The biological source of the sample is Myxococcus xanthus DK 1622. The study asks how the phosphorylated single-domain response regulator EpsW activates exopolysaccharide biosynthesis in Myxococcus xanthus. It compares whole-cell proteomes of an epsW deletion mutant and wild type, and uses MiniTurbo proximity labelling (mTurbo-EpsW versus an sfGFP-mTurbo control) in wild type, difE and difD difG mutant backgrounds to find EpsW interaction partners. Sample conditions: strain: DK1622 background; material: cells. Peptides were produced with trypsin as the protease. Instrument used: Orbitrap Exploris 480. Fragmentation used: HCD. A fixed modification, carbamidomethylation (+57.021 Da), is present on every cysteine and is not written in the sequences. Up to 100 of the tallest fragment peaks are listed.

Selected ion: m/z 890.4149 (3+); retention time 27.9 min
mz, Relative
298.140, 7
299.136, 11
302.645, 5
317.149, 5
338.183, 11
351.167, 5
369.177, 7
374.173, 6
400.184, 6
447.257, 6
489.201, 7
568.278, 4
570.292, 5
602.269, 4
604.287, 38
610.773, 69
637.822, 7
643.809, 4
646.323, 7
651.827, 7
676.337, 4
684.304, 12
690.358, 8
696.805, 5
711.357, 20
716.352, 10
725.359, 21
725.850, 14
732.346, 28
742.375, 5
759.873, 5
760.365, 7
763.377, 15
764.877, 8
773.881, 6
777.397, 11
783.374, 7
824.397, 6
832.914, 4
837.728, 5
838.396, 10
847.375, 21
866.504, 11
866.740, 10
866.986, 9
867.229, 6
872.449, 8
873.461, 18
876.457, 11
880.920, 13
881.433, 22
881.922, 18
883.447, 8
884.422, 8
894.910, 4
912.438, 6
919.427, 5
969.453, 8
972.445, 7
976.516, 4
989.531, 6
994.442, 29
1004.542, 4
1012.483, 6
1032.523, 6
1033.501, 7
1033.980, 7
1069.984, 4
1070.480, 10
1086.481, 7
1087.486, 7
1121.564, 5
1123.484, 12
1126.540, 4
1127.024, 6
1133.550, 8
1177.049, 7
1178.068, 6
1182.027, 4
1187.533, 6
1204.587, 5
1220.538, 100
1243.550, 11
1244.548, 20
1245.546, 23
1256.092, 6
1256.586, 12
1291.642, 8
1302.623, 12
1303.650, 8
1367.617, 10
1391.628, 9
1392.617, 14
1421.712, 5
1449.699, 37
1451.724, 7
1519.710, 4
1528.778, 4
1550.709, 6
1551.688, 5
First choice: SASATLDHVKEYFPEFDQPCATR - 0.99
Theoretical neutral mass: 2668.2228 Da | Bonds covered: 14 of 22 | Protein: FHA domain protein (MXAN_1361, Q1DCK5) | Organism: Myxococcus xanthus
Interpreted peaks:
299.136	b4-H2O
302.645	y5^2
317.149	b4
374.173	internal FPE
400.184	b5-H2O
489.201	y8-NH3^2
568.278	internal KEYF
570.292	b11^2
602.269	y10-NH3^2
604.287	y5
610.773	y10^2
651.827	b12^2
684.304	y11^2
716.352	b13-H2O^2
725.359	b13^2
732.346	y6
764.877	b14-H2O^2
773.881	b14^2
783.374	b8
837.728	y21^3
838.396	b15^2
847.375	y7
884.422	prec-H2O^3
969.453	b17^2
994.442	y8
1012.483	y16^2
1069.984	y17^2
1070.480	y17^2+i
1121.564	b11-H2O
1123.484	y9
1126.540	y18^2
1177.049	y19^2
1220.538	y10
1256.092	y21^2
1256.586	y21^2+i
1302.623	b12
1367.617	y11
1421.712	a13
1449.699	b13